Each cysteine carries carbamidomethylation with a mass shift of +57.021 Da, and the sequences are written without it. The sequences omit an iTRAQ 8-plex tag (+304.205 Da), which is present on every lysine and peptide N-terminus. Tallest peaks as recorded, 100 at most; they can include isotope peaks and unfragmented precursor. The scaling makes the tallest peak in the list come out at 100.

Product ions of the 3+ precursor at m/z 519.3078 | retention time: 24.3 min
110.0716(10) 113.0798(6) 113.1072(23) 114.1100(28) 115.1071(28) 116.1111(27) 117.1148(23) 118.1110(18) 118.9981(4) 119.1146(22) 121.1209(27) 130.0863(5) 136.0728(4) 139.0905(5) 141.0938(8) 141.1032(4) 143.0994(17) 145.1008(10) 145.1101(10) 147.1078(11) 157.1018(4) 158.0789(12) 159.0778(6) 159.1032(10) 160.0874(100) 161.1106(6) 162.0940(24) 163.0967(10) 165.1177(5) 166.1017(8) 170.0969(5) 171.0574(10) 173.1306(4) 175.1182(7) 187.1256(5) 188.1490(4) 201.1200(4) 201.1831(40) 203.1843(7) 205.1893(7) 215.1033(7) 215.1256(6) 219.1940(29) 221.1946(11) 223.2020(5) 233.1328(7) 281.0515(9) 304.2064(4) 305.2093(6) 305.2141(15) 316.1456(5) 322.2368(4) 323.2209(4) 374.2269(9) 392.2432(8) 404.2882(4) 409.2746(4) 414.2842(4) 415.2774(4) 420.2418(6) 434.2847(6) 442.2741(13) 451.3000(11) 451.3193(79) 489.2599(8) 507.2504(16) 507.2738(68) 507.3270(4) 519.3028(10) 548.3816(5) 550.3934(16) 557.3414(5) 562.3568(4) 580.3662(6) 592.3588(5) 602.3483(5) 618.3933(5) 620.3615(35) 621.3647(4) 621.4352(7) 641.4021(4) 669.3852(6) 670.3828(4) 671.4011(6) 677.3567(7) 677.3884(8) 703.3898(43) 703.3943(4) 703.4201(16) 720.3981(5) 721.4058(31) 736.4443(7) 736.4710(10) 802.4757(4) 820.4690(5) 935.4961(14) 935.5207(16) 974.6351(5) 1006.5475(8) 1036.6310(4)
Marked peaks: 451.32 [y(1)] | 550.39 [y(2)] | 621.44 [y(3)] | 736.44 [y(4)] | 392.24 [b(1)] | 507.27 [b(2)] | 620.36 [b(3)] | 721.41 [b(4)] | 820.47 [b(5)] | 935.50 [b(6)] | 1006.55 [b(7)] | 434.28 [y(1)-NH3] | 489.26 [b(2)-H2O] | 602.35 [b(3)-H2O] | 703.39 [b(4)-H2O] | 802.48 [b(5)-H2O] | 592.36 [a(3)] | 305.21 [cleaved tag] | 113.11 [reporter] | 114.11 [reporter] | 115.11 [reporter] | 116.11 [reporter] | 117.11 [reporter] | 118.11 [reporter] | 119.11 [reporter] | 121.12 [reporter] | 621.36 [b(3) isotope]
What it could be:
1. SDLTVDAVK [0.99]
Modified residues: only the fixed ones; Elemental formula: C54[13C]14H118N16[15N]2O22; Share of listed intensity explained: 43%; Backbone bonds with an ion: 8 of 8; Protein: RRP12-like protein (Rrp12, Q6P5B0); Protein's organism: Mus musculus; Stretches of unproven order: none

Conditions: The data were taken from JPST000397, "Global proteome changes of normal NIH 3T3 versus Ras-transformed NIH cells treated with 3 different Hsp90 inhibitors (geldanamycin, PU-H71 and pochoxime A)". The sample derives from Mus musculus. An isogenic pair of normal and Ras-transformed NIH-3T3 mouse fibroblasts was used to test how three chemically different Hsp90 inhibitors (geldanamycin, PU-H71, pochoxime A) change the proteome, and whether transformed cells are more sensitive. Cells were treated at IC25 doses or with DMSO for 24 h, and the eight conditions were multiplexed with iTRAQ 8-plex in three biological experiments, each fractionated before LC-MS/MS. Experimental condition: material: cultured fibroblast cells; time: 24 h treatment; medium: DMEM with 10% fetal bovine serum; mixed in run: normal NIH-3T3 and Ras-transformed NIH-3T3 cells treated with vehicle (DMSO), geldanamycin, PU-H71 or pochoxime A. Digestion enzyme: trypsin. Source instrument: TripleTOF 5600.